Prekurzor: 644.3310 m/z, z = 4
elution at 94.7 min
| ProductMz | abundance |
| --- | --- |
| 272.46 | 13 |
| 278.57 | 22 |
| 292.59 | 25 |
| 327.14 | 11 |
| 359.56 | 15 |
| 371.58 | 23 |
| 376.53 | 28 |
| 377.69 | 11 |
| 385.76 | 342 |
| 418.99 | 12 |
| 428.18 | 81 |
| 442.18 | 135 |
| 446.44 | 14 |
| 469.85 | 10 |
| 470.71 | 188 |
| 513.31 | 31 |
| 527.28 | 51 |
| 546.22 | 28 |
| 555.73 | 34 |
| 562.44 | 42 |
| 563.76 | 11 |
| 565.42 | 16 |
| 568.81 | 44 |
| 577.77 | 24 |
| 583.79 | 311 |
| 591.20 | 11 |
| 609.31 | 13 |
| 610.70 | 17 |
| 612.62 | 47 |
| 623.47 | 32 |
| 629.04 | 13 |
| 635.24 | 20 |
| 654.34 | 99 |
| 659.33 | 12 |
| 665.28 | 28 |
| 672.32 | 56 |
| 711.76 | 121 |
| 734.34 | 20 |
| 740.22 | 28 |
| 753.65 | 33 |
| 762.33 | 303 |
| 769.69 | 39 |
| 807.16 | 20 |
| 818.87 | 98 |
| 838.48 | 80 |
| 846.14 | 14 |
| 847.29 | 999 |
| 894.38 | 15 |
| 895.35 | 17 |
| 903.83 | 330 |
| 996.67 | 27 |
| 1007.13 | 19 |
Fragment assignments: y1 = 376.53, y2 = 562.44, y9(2+) = 711.76, y10(2+) = 762.33, y11(2+) = 818.87, y12(2+) = 847.29, y13(2+) = 903.83, y14(2+) = 996.67, b3 = 583.79, b3(2+) = 292.59, b4 = 769.69, b5(2+) = 442.18, b6(2+) = 470.71, b7(2+) = 527.28, b8(2+) = 577.77, b9(2+) = 635.24
Potential peptides: {"[TMT6plex]-ESHWIGLTDSERENEWK[TMT6plex]": "secure"}
Molecular formula: C108[13C]8H174N28[15N]2O36
Monoisotopic mass: 2573.2916 Da
Mass error: +1.3 ppm
Intensity explained: 68%
Backbone bonds with an ion: 9 of 16
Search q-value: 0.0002
Protein: Collectin-12 (COLEC12, Q5KU26)
Location: 662-678

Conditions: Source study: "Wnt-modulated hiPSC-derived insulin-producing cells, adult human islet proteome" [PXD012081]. Sample from Homo sapiens. Conditions of this sample: run type: fraction series; material: hiPSC-derived pancreatic endocrine cells and adult pancreatic islets (mixed in TMT pool); extract: basic pH reversed-phase peptide fraction. The digestion used trypsin. Mass spectrometer: Orbitrap Fusion. Fragmentation method: CID. Fragment m/z values are accurate only to about 0.5.